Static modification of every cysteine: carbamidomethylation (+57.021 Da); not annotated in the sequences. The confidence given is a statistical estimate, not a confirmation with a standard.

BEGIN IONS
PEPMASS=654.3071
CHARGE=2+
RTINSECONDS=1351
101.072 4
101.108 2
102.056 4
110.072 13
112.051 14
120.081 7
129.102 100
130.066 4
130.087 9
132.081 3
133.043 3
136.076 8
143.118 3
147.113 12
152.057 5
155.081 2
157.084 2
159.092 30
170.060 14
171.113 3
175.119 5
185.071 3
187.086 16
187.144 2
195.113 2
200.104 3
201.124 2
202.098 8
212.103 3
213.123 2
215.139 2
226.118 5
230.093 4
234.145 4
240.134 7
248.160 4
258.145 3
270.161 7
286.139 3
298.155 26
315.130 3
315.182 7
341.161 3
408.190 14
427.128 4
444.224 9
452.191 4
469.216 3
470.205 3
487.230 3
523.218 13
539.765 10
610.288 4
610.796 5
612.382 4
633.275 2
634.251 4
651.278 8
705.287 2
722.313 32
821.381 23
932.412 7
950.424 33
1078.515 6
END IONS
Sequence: (+43.01)-WKEVAQDCTK
Probability: 0.99
Modifications: carbamylation on the N-terminus
Elemental formula: C55H86N16O19S
Theoretical neutral mass: 1306.5976 Da
Share of listed intensity explained: 66%
Protein match: Mitochondrial import receptor subunit TOM70 (TOMM70, O94826)
Location: 169-178
Measured neutral mass: 1306.600 Da
Peak labels: {"129.10": "y1-18", "950.42": "y8", "722.31": "y6", "159.09": "imm W", "821.38": "y7", "408.19": "y3", "523.22": "y4", "147.11": "y1", "539.77": "y9^2+", "130.09": "y1-17", "651.28": "y5", "202.10": "a1", "240.13": "int. KE-18", "932.41": "y8-18", "1078.52": "y9", "248.16": "y2", "230.09": "b1", "634.25": "y5-17", "101.07": "imm Q", "102.06": "imm E", "315.13": "int. AQD", "341.16": "b2-17", "200.10": "int. AQ", "470.21": "b3-17", "143.12": "int. VA-28", "258.15": "int. KE", "487.23": "b3", "133.04": "imm C(cam)", "171.11": "int. VA", "469.22": "b3-18", "101.11": "imm K", "705.29": "y6-17"}

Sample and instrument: The sample was sourced from Homo sapiens. The enzyme used for digestion was trypsin. MS/MS fragmentation: HCD.